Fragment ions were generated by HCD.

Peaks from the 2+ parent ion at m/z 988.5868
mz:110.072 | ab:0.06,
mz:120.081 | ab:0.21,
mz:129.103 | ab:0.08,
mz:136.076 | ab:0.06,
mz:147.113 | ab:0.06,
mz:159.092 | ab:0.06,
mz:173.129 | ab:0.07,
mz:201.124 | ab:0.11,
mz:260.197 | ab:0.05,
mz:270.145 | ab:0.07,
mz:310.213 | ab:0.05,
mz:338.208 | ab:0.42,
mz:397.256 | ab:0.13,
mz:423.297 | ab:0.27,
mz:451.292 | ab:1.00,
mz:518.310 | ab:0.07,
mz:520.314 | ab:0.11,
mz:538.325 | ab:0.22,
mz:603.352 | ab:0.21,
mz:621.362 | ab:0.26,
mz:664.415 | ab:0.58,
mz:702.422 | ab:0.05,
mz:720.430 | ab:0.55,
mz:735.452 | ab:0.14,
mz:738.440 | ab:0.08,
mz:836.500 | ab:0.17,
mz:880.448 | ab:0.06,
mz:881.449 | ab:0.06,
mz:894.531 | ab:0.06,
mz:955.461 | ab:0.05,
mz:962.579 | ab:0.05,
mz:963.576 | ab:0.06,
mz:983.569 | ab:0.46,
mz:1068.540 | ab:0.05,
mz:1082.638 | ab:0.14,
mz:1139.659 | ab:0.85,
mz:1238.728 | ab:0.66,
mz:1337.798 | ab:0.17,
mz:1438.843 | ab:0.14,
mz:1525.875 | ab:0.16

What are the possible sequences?
[Gln->pyro-Glu]-QLLLSTVVGVFTAPGLHLK
Certainty: 99%

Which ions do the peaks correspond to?
mz,ion
110.072,immonium H
120.081,immonium F
129.103,y1-H2O
147.113,y1
173.129,int. LS-CO
201.124,int. LS
260.197,y2
270.145,int. TAP
310.213,a3
338.208,b3
397.256,y3
423.297,a4
451.292,b4
518.310,int. PGLHL
520.314,b5-H2O
538.325,b5
621.362,b6-H2O
664.415,y6
720.430,b7-H2O
735.452,y7
738.440,b7
836.500,y8
894.531,b9
983.569,y9
1082.638,y10
1139.659,y11
1238.728,y12
1337.798,y13
1438.843,y14
1525.875,y15